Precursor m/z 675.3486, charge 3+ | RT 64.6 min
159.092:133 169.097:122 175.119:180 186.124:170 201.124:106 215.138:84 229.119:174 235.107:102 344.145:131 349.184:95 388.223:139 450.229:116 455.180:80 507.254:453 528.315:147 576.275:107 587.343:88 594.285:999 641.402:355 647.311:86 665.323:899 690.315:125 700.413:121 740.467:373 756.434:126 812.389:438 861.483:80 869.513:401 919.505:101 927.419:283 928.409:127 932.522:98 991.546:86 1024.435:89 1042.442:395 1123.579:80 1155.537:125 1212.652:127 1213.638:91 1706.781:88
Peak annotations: y1 +R at 175.119, y3 +SS at 349.184, y4 +T at 450.229, y5 +G at 507.254, y6 +S at 594.285, y7 +A at 665.323, y8 +F at 812.389, y9 +D at 927.419, y10 +D at 1042.442, y11 +L at 1155.537, b5 at 528.315, b6 +L at 641.402, b7 +V at 740.467, b8 +E at 869.513, b11 +LDD at 1212.652, y6-18 at 576.275, y7-18 at 647.311, y10-18 at 1024.435, internal VE-28 at 201.124, internal VE at 229.119, internal LDD at 344.145
Candidate: GLK[+57.0215]TALVELDDFASGTSSR
Confidence: 0.60
Close rivals: [+57.0215]-GLKTALVELDDFASGTSSR - 0.10; none of these - 0.30
Positional isomers that this scan does not fully resolve.

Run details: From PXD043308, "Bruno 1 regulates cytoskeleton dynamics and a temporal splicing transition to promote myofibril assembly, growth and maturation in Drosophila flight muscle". The sample analysed here came from Drosophila melanogaster. Recorded for this sample: material: flight muscle. Proteins were digested with trypsin. Instrument: Q Exactive HF, HCD.